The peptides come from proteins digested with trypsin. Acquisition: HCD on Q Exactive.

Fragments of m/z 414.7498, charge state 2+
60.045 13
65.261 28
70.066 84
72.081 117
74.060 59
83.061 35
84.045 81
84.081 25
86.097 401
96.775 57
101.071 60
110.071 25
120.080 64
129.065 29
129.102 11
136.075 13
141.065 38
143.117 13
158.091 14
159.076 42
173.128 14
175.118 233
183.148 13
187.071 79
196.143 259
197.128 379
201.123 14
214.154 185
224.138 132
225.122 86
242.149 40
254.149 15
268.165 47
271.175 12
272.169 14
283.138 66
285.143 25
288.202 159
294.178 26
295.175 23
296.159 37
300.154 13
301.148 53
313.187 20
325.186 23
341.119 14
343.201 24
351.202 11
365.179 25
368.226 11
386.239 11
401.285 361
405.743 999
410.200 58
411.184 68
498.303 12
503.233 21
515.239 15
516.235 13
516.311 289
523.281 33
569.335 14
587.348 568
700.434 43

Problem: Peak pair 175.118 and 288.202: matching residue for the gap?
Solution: The gap equals 113.084 and corresponds to leucine or isoleucine (L/I), which has a residue mass of 113.084.

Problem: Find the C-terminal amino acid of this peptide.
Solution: Arginine, i.e. R.

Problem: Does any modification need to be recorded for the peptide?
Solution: No.

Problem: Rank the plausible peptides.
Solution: QLADLLR [firm, 99%]

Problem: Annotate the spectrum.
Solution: 175.118 is y1 | 288.202 is y2 | 401.285 is y3 | 516.311 is y4 | 587.348 is y5 | 294.178 is y5(2+) | 700.434 is y6 | 242.149 is b2 | 313.187 is b3 | 158.091 is y1-NH3 | 271.175 is y2-NH3 | 498.303 is y4-H2O | 569.335 is y5-H2O | 224.138 is b2-H2O | 225.122 is b2-NH3 | 295.175 is b3-H2O | 296.159 is b3-NH3 | 410.200 is b4-H2O | 411.184 is b4-NH3 | 523.281 is b5-H2O | 101.071 is a1 | 214.154 is a2 | 405.743 is precursor-H2O(2+) | 159.076 is int AD-CO | 187.071 is int AD | 300.154 is int LAD | 84.045 is immonium Q-NH3 | 86.097 is immonium L/I

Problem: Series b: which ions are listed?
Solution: b2 and b3.